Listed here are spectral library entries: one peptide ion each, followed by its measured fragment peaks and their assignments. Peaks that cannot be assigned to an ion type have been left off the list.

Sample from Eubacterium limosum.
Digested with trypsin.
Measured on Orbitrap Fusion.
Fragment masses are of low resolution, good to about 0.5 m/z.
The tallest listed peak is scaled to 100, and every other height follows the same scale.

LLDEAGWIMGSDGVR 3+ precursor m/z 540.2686
199.15 6 a2
227.19 7 b2
331.21 12 y3
361.20 48 y7^2+
417.78 37 y8^2+
446.19 9 y4
449.92 44 b8^2+
510.62 6 y9^2+
515.45 100 b9^2+
533.13 13 y5
587.36 7 b11^2+
590.26 93 y6
591.27 25 y6 isotope
721.27 51 y7
722.39 24 y7 isotope
785.42 37 b7
786.30 15 b7 isotope
834.40 4 y8
898.38 68 b8
899.39 30 b8 isotope
1029.58 5 b9
Confidence: 99%

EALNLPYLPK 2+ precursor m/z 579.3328
201.10 3 b2
226.14 3 y2-H2O
244.16 32 y2
296.15 3 b3-H2O
314.15 3 b3
357.21 7 y3
410.15 12 b4-H2O
428.21 4 b4
479.45 11 y8^2+
520.38 2 y4
523.28 69 b5-H2O
541.26 13 b5
542.32 5 b5 isotope
570.39 32 parent-H2O^2+
617.40 100 y5
618.32 29 y5 isotope
730.45 21 y6
731.44 8 y6 isotope
844.51 17 y7
845.54 8 y7 isotope
896.43 17 b8-H2O
914.45 14 b8
915.46 7 b8 isotope
957.52 6 y8
958.51 3 y8 isotope
Confidence: 99%

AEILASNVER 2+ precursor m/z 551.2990
201.17 26 b2
304.19 16 y2
314.24 49 b3
399.24 19 a4
427.25 51 b4
428.25 15 b4 isotope
451.25 72 y8^2+
517.28 35 y4
585.50 15 b6
604.42 85 y5
605.35 38 y5 isotope
675.43 100 y6
676.40 34 y6 isotope
788.45 93 y7
789.47 25 y7 isotope
798.64 17 b8
901.69 40 y8
927.65 21 b9
Confidence: 99%

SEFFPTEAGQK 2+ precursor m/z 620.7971
189.10 2 a2
217.08 11 b2
332.18 2 y3
364.12 34 b3
403.26 7 y4
439.37 3 y8^2+
483.21 18 a4
493.18 5 b4-H2O
511.19 38 b4
513.25 12 y9^2+
608.17 3 b5
611.48 79 parent-H2O^2+
633.27 3 y6
730.34 100 y7
731.33 32 y7 isotope
838.33 3 b7
839.41 2 b7 isotope
859.51 4 y8-H2O
877.41 34 y8
878.38 14 y8 isotope
1024.43 24 y9
1025.43 13 y9 isotope
1094.55 3 b10
Confidence: 99%

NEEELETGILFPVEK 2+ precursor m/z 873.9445
472.29 100 y4
473.38 13 y4 isotope
619.32 85 y5
620.40 25 y5 isotope
732.49 32 y6
845.48 41 y7
864.72 41 parent-H2O^2+
902.52 12 y8
1003.50 15 y9
1015.31 16 b9
1110.58 13 b10-H2O
1128.51 34 b10
1129.54 17 b10 isotope
1132.47 28 y10
1257.52 21 b11-H2O
1275.51 95 b11
1276.52 53 b11 isotope
1503.69 13 y13
1504.86 10 y13 isotope
Confidence: 99%